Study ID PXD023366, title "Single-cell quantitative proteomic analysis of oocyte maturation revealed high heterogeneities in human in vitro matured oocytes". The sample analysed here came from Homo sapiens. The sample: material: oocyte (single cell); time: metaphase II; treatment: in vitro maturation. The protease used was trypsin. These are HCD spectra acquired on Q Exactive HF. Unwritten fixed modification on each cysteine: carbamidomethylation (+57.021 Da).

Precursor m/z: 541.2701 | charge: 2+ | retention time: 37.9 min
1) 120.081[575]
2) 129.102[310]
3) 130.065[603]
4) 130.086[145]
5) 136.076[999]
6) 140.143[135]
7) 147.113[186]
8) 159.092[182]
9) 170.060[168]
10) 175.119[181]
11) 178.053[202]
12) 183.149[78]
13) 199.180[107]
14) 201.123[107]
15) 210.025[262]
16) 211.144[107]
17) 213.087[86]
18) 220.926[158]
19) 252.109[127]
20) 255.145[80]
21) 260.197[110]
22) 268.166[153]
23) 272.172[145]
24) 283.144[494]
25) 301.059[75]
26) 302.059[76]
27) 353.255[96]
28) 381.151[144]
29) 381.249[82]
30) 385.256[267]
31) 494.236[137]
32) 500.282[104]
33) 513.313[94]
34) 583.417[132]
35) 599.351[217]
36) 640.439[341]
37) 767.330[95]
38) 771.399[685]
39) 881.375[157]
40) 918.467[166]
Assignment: YFGDVDIPR
Match confidence: 99%
Formula: C50H72N12O15
Monoisotopic mass: 1080.5240 Da
Backbone bonds with an ion: 7 of 8
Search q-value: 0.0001
Source protein: DEP domain-containing protein 7 (DEPDC7, Q96QD5)
Protein positions: 84-92
Organism: Homo sapiens
Observed mass: 1080.526 Da
Identified fragments: y1 at 175.119 | y2 at 272.172 | y3 at 385.256 | y4 at 500.282 | y5 at 599.351 | y7 at 771.399 | y8 at 918.467 | y2-NH3 at 255.145 | a2 at 283.144 | internal-IP-CO at 183.149 | internal-IP at 211.144 | imm. F at 120.081 | imm. Y at 136.076
Another precursor seems to contribute: HNELTGDNVGPLILK/3 at m/z 540.63, with y1 at 147.113 | b2 at 252.109 | y2 at 260.197 | b3 at 381.151 | b4 at 494.236 | y5 at 583.417 | y6 at 640.439 | b7 at 767.330 | b8 at 881.375